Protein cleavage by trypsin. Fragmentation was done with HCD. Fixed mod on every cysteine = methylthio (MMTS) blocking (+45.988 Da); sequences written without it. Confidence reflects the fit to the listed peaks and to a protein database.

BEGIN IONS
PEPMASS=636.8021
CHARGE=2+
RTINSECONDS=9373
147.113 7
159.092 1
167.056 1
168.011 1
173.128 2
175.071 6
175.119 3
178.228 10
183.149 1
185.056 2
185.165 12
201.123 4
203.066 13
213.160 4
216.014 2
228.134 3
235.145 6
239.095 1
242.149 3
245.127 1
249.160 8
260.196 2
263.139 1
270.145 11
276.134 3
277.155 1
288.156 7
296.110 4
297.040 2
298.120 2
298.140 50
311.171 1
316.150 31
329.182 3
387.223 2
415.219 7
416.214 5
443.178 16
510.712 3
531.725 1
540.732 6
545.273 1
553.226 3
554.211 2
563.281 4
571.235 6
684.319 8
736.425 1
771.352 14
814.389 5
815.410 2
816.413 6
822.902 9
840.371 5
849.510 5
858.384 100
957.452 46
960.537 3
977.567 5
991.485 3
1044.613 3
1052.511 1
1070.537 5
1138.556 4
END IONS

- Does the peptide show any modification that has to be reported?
  Nope.

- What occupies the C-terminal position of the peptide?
  K (lysine).

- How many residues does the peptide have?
  It has 11 residues.

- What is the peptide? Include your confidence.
  DSLVSSLQFCK (99%)

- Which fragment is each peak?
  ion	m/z
y7	858.384
b3-H2O	298.140
y8	957.452
b3	316.150
y3	443.178
y6	771.352
b2	203.066
LV-CO internal	185.165
y5	684.319
y1	147.113
a3	288.156
b4	415.219
a2	175.071
y4	571.235
SSLQ internal	416.214
y9	1070.537
y7-H2O	840.371
SL internal	201.123
y2	296.110
LV internal	213.160
LQ internal	242.149
SLQ internal	329.182
y4-H2O	553.226
QF internal	276.134
a4	387.223
y4-NH3	554.211
b2-H2O	185.056
SL-CO internal	173.128
SLQ-H2O internal	311.171

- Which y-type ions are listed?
  y1, y2, y3, y4, y5, y6, y7, y8 and y9.